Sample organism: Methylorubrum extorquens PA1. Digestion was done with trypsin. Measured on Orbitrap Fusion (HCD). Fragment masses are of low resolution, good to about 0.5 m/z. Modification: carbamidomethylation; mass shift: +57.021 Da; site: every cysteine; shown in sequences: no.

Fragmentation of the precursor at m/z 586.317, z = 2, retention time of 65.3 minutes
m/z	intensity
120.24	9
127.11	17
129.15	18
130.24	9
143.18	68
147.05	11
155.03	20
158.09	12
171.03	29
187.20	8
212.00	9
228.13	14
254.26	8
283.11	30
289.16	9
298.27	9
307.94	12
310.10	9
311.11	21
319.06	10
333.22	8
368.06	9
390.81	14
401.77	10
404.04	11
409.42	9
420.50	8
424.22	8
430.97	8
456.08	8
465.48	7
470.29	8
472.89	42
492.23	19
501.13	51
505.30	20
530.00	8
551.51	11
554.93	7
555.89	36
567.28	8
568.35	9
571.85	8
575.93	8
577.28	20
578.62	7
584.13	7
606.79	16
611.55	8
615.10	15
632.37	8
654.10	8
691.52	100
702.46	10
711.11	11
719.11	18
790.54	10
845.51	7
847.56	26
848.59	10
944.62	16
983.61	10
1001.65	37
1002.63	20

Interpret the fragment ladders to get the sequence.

Neutral precursor mass: 1170.619 Da, from m/z 586.317 at charge 2+.

y series, C-terminal residue first, counted from water plus a proton (19.018):
y1 147.05: +128.03 = K/Q
y2 333.22: +186.17 = W
y4 505.30: +172.08 = possibly A + T, or D + G (order not shown)
y5 691.52: +186.22 = W
y6 790.54: +99.02 = V
y7 847.56: +57.02 = G
y8 944.62: +97.06 = P
y9 1001.65: +57.03 = G
What is left from the last y ion to MH+: 169.98 = possibly A + V, or G + L/I (order not shown)

Reading from the N-terminal end, the b series starts at a proton (1.007):
b2 171.03: +170.02 = possibly A + V, or G + L/I (order not shown)
b3 228.13: +57.10 = G

Putting the steps together: {170.02}GPGVW{172.08}W(K/Q). This is not a full sequence.

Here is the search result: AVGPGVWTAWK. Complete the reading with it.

170.02 Da is AV, whose residues add up to 170.106.
172.08 Da is TA, whose residues add up to 172.085.
Whole peptide: calculated 1170.619 Da, measured 1170.619.

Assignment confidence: very strong, 99%
Annotated peaks: y(1)-18 = 129.15, a(2) = 143.18, y(1) = 147.05, b(2) = 171.03, b(3) = 228.13, y(2) = 333.22, y(7)^2+ = 424.22, y(8)^2+ = 472.89, y(9)^2+ = 501.13, y(4) = 505.30, prec-18^2+ = 577.28, y(5) = 691.52, y(6) = 790.54, y(7) = 847.56, y(7) M+1 = 848.59, y(8) = 944.62, y(9)-18 = 983.61, y(9) = 1001.65, y(9) M+1 = 1002.63